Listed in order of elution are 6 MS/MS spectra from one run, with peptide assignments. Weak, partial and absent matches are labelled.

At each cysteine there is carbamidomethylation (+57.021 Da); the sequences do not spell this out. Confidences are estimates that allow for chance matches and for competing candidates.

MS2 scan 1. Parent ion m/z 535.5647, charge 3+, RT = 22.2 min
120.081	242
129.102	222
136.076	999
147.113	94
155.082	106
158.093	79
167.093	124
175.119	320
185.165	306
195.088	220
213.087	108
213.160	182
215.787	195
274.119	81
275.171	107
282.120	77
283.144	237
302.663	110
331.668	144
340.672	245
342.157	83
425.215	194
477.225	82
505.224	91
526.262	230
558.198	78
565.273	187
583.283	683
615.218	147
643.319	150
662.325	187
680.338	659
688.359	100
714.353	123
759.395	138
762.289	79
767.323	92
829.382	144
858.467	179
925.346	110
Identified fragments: y1 +R (175.119) | y3 +SY (425.215) | y4 +T (526.262) | y5 +G (583.283) | y6 +P (680.338) | y6^2 (340.672) | b4 (505.224) | b8 (925.346) | y1-NH3 (158.093) | y5-H2O (565.273) | y6-H2O (662.325) | y6-H2O^2 (331.668) | a2 (283.144) | a4 (477.225) | internal PG (155.082) | internal GH-CO (167.093) | internal GH (195.088) | internal DP (213.087) | internal GHS (282.120) | internal FGH (342.157) | imm F (120.081) | imm Y (136.076)
Hits:
1. YFGHSMSDPGTSYR 90%

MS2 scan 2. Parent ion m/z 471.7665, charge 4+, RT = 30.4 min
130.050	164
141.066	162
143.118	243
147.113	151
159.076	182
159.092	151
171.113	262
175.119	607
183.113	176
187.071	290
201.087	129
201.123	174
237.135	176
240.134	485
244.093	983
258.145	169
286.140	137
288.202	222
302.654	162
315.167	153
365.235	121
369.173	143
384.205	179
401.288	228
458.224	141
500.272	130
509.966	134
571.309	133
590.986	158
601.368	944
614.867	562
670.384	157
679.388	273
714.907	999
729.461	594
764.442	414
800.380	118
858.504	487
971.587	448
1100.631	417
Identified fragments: y1 +R (175.119) | y2 +L (288.202) | y3 +L (401.288) | y5 +EA (601.368) | y6 +K (729.461) | y6^2 (365.235) | y7 +E (858.504) | y8 +L (971.587) | y9 +E (1100.631) | y10^2 +K (614.867) | y11^2 +E (679.388) | y12^2 +A (714.907) | y13^2 +V (764.442) | y13^3 (509.966) | y16^3 +GGE (590.986) | b2 +LG (171.113) | y11-H2O^2 (670.384) | b8-NH3^2 (384.205) | a2 (143.118) | internal GE-CO (159.076) | internal GE (187.071) | internal AE (201.087) | internal EK-H2O (240.134) | internal GGE (244.093) | internal EK (258.145) | internal GEV (286.140) | internal AEKE (458.224) | internal EKEL (500.272)
Hits:
1. LGGEVAEKELEKEALLR 99%

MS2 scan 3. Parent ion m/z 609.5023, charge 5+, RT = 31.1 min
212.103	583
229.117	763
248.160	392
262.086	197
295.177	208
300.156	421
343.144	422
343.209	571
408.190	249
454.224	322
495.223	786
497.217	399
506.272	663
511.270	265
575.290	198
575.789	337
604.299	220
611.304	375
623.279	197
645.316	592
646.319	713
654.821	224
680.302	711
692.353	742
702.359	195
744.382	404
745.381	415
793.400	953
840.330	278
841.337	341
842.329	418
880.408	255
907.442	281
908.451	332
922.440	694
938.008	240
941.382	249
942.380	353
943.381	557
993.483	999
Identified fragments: y2 +TK (248.160) | y3 +C (408.190) | y4 +S (495.223) | y5 +Q (623.279) | y6 +G (680.302) | y7 +C (840.330) | y8 +T (941.382) | b6 (645.316) | b7 +V (744.382) | b8 +Y (907.442) | b8^2 (454.224) | b10^2 +LE (575.290) | internal LAD (300.156) | internal PNM (343.144)
Hits:
1. ALADHHVYLEGTLLKPNMVTCGQSCTK 90%

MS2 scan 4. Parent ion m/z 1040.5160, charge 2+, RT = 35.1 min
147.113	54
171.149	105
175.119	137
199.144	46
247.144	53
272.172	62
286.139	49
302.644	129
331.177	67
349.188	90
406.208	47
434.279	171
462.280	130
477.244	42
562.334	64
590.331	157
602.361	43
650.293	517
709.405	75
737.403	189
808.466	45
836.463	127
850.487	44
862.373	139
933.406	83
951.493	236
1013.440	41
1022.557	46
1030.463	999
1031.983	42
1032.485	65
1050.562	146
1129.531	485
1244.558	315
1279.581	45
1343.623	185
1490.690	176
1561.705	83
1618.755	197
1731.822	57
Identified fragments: y1 +R (175.119) | y6 (650.293) | y8 +PD (862.373) | y9 +A (933.406) | y10 +P (1030.463) | y11 +V (1129.531) | y12 +D (1244.558) | y13 +V (1343.623) | y14 +F (1490.690) | y16 +GA (1618.755) | y17 +I (1731.822) | b3 +KGY (349.188) | b6 +IGA (590.331) | b7 +F (737.403) | b8 +V (836.463) | b9 +D (951.493) | b10 +V (1050.562) | y10-NH3 (1013.440) | b3-H2O (331.177) | a6 (562.334) | a7 (709.405) | internal FV (247.144)
Hits:
1. KGYIGAFVDVPAPDMGTGER 99%

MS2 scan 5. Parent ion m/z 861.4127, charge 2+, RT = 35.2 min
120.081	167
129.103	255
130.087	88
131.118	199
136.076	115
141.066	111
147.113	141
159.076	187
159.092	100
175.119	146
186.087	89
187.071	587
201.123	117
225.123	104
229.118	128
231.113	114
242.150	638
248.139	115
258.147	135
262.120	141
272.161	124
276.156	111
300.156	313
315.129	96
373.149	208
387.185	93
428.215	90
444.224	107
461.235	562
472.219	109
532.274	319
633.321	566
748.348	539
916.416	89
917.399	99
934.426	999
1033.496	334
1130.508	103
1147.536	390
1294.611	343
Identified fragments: y1 +K (147.113) | y2 +E (276.156) | y4 +GQ (461.235) | y5 +A (532.274) | y6 +T (633.321) | y7 +D (748.348) | y8 +W (934.426) | y9 +V (1033.496) | y10 +N (1147.536) | y11 +F (1294.611) | b2 +GE (187.071) | b3 +I (300.156) | b4 +Q (428.215) | y1-H2O (129.103) | y1-NH3 (130.087) | y2-H2O (258.147) | y3-NH3 (387.185) | y8-H2O (916.416) | y8-NH3 (917.399) | y10-NH3 (1130.508) | a2 (159.076) | a3 (272.161) | internal GQ (186.087) | internal IQ (242.150) | internal FN (262.120) | internal GQE (315.129) | imm F (120.081) | imm W (159.092)
Hits:
1. GEIQFNVWDTAGQEK 99%

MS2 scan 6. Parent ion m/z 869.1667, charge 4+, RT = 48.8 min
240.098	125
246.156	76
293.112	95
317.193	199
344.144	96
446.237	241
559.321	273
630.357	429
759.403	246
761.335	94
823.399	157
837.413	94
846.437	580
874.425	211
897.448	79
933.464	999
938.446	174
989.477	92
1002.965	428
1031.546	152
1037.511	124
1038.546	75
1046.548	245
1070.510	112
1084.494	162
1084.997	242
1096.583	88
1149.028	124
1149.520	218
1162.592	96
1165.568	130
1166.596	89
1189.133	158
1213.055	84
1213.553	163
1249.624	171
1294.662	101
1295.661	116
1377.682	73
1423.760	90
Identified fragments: y9 (1070.510) | y12 +GIH (1377.682) | y18^2 (989.477) | b6 (761.335) | b7 +L (874.425) | b9 +YQ (1165.568) | y7-NH3 (823.399)
Hits:
1. FRCPEALYQPSFLGMEAVGIHETTFNSIMK 60%
2. none of these 40%

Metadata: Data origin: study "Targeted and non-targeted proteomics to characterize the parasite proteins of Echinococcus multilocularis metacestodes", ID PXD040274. The sample originates from Echinococcus multilocularis. The sample: material: metacestode vesicle tissue; method: nanoLC C18, Q Exactive, data-dependent label-free. The protease used was trypsin. Ion dissociation was performed by HCD.